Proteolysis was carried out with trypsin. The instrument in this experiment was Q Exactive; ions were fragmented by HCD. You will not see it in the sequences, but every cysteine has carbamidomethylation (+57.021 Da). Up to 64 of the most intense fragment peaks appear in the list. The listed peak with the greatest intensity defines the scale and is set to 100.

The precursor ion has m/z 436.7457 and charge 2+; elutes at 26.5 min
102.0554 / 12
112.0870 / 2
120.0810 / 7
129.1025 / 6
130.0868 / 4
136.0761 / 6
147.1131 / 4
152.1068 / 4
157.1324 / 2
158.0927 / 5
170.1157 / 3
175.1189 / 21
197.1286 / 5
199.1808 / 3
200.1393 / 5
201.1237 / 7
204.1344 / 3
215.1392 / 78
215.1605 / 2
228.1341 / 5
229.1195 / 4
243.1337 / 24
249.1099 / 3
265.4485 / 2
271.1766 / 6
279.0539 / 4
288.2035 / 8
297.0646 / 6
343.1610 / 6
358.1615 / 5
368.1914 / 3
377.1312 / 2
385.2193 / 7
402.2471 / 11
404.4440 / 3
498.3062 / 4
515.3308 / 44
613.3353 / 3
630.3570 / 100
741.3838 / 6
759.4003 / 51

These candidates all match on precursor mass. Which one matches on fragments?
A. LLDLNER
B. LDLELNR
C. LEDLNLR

C, namely LEDLNLR. The counts of b and y ions that match are 2 for A, 4 for B and 8 for C.

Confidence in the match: confident, 99%
Marked peaks: imm(E) (102.0554); imm(R-NH3) (112.0870); y1-NH3 (158.0927); y1 (175.1189); internal LN-CO (200.1393); internal DL-CO (201.1237); a2 (215.1392); internal LN (228.1341); internal DL (229.1195); b2 (243.1337); y2-NH3 (271.1766); y2 (288.2035); internal DLN (343.1610); b3 (358.1615); y3-NH3 (385.2193); y3 (402.2471); y4-NH3 (498.3062); y4 (515.3308); y5-NH3 (613.3353); y5 (630.3570); y6-H2O (741.3838); y6 (759.4003)